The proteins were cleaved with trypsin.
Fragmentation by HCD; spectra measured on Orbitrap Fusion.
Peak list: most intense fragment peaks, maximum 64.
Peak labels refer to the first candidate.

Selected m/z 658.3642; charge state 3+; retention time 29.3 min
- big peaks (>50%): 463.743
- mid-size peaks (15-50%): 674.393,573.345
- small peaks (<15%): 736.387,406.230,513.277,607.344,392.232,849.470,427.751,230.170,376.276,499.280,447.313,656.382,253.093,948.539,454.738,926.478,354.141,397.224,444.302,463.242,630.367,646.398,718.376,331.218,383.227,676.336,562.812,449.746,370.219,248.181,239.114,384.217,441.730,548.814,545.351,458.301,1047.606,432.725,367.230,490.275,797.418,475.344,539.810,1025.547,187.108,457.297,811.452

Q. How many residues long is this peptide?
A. It contains 13 residues.

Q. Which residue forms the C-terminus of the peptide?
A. Lysine, K.

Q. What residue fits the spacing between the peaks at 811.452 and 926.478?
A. Between the peaks lies a gap of 115.026, matching aspartate (D), for which the residue mass is 115.027.

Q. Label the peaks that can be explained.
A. 463.743 [b6++], 674.393 [b4], 573.345 [b3], 736.387 [y4], 406.230 [b5++], 513.277 [b7++], 607.344 [y3], 849.470 [y5], 230.170 [whole tag], 376.276 [y1], 447.313 [y2], 656.382 [b4-H2O], 253.093 [internal HD], 948.539 [y6], 454.738 [b6-H2O++], 926.478 [b6], 354.141 [internal THD], 397.224 [b5-H2O++], 444.302 [b2], 646.398 [a4], 718.376 [y4-H2O], 331.218 [b1], 562.812 [b8++], 239.114 [internal TH], 545.351 [a3], 1047.606 [y7], 1025.547 [b7], 811.452 [b5]

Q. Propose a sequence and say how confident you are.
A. (tmt)-TLETHDVVIEC(cam)AK(tmt)
Assignment confidence: very high, 99%

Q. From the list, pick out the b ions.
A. b1, b2, b3, b4, b5, b6, b7 and b8.